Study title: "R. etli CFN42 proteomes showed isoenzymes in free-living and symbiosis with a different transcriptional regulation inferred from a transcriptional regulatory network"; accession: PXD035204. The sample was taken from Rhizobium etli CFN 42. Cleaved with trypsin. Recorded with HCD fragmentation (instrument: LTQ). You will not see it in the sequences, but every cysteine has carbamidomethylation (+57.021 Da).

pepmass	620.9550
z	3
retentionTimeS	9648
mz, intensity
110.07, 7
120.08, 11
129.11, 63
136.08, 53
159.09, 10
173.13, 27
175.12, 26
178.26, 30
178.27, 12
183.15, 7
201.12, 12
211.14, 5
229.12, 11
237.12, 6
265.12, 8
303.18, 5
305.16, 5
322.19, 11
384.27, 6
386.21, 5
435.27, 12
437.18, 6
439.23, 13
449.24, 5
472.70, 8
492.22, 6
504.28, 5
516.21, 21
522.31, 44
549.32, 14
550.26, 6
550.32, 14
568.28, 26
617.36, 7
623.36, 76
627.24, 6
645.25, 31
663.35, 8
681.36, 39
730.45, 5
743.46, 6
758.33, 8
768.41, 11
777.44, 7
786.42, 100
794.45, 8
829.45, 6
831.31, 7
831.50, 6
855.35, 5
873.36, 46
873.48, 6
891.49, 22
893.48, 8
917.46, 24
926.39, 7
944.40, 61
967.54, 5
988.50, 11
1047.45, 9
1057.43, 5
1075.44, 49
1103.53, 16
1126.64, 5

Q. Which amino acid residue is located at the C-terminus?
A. The residue is arginine (R).

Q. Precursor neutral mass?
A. 1859.843 Da = 3 × (m/z − 1.00728).

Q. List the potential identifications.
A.
* ERDN(+0.98)EIDAMYTSLFR (highly likely)

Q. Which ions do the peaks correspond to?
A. y6 at 786.42; y5 at 623.36; b8 at 944.40; imm(Y) at 136.08; b9 at 1075.44; b7 at 873.36; y4 at 522.31; b5 at 645.25; internal SL-CO at 173.13; y1 at 175.12; y7 at 917.46; b4 at 516.21; y9 at 1103.53; internal SL at 201.12; y3 at 435.27; y6-H2O at 768.41; imm(F) at 120.08; y8 at 988.50; y2 at 322.19; internal ID at 229.12; a9 at 1047.45; b6 at 758.33; b8++ at 472.70; internal YT at 265.12; b8-H2O at 926.39; b5-H2O at 627.24; b7++ at 437.18; internal YT-CO at 237.12; b9-H2O at 1057.43; b7-H2O at 855.35; y5-H2O++ at 303.18; y2-NH3 at 305.16